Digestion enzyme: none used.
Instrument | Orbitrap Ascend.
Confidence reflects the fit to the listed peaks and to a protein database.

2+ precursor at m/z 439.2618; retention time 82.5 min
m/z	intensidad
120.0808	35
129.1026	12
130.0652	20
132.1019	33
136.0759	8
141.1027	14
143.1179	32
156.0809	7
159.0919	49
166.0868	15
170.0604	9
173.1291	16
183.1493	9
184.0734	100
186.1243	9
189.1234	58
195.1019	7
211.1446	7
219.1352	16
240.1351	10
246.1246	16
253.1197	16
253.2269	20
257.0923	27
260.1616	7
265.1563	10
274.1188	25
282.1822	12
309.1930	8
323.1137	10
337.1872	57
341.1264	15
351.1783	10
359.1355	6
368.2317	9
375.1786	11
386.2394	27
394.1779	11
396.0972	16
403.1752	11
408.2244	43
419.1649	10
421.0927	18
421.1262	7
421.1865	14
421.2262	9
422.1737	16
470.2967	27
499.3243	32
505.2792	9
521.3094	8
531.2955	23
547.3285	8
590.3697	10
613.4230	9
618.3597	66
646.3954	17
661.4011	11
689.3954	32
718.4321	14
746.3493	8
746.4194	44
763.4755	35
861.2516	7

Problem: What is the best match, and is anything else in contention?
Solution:
1. APPAAPLAGL (very high)

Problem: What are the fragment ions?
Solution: 132.1019: y1, 141.1027: a2, 189.1234: y2, 240.1351: internal-PAA, 260.1616: y3, 282.1822: internal-APL, 309.1930: a4, 337.1872: b4, 408.2244: b5, 470.2967: y5, 505.2792: b6, 521.3094: internal-PAAPLA, 590.3697: a7, 618.3597: b7, 661.4011: a8, 689.3954: b8, 746.4194: b9

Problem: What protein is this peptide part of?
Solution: Transcription factor SOX-18 (SOX18, P35713), residues 273 to 282.

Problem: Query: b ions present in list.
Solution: b4, b5, b6, b7, b8 and b9.

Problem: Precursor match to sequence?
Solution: The error is +2.4 ppm, given a calculated m/z of 439.2607.

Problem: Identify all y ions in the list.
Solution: y1, y2, y3 and y5.